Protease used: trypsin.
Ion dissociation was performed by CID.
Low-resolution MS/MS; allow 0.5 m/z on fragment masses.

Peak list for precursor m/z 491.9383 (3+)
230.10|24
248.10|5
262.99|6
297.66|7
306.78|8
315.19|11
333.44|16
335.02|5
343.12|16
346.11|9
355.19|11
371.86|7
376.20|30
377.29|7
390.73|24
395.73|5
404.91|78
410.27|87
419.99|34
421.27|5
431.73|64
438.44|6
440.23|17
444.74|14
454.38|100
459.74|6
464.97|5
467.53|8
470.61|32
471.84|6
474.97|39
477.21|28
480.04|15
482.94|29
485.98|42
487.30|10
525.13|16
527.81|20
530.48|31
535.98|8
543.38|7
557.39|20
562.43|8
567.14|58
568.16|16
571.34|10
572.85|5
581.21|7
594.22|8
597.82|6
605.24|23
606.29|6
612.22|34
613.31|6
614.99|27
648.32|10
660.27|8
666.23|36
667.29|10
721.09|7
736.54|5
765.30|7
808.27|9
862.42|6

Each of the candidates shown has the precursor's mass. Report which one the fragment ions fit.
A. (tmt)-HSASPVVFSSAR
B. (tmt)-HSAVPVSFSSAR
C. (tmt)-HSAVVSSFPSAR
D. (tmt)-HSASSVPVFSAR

A

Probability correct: 99%
Marked peaks: 306.78 (b4++); 333.44 (y6++); 355.19 (b5++); 404.91 (b6++); 419.99 (y4); 431.73 (y8++); 454.38 (b7++); 474.97 (y9++); 485.98 (precursor-H2O+++); 525.13 (b3); 527.81 (b8++); 567.14 (y5); 568.16 (y5 iso1); 571.34 (b9++); 594.22 (b4-H2O); 612.22 (b4); 613.31 (b4 iso1); 614.99 (b10++); 666.23 (y6); 667.29 (y6 iso1); 765.30 (y7); 808.27 (b6); 862.42 (y8)